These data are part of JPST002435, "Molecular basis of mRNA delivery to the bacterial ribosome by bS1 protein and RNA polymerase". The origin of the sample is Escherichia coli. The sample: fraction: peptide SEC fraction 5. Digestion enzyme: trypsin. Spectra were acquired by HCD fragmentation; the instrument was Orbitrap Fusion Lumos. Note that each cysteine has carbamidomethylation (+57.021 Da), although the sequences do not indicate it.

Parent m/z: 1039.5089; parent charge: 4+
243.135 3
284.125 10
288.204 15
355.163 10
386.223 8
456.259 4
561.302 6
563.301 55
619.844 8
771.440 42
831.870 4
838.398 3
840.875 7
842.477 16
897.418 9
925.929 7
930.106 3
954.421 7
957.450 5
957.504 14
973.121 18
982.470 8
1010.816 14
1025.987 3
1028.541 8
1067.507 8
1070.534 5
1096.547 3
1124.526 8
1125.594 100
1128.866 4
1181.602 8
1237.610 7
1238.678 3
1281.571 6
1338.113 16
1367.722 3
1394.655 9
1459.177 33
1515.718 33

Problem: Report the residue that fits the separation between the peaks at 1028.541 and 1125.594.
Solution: They sit 97.053 apart, and that matches proline (P) (residue mass 97.053).

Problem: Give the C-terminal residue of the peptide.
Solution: Residue: arginine (R).

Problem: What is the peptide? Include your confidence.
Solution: LRGEPSEGMLCSFSELGISDDHSGIIELPADAPIGTDIR
Confidence: 0.99

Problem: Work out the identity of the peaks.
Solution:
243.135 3 internal-EL
284.125 10 internal-GEP
288.204 15 y2
355.163 10 internal-PADA
386.223 8 y7(2+)
456.259 4 b4
561.302 6 y5
563.301 55 y11(2+)
619.844 8 y12(2+)
771.440 42 y7
831.870 4 b15-H2O(2+)
838.398 3 unknown
840.875 7 b15(2+)
842.477 16 y8
897.418 9 b16(2+)
925.929 7 b17(2+)
930.106 3 b26(3+)
954.421 7 unknown
957.450 5 b9
957.504 14 y9
973.121 18 b27(3+)
982.470 8 b18(2+)
1010.816 14 b28(3+)
1025.987 3 b19(2+)
1028.541 8 y10
1067.507 8 unknown
1070.534 5 b10
1096.547 3 y21(2+)
1124.526 8 unknown
1125.594 100 y11
1128.866 4 b32(3+)
1181.602 8 y23(2+)
1237.610 7 unknown
1238.678 3 y12
1281.571 6 b24(2+)
1338.113 16 b25(2+)
1367.722 3 y13
1394.655 9 b26(2+)
1459.177 33 b27(2+)
1515.718 33 b28(2+)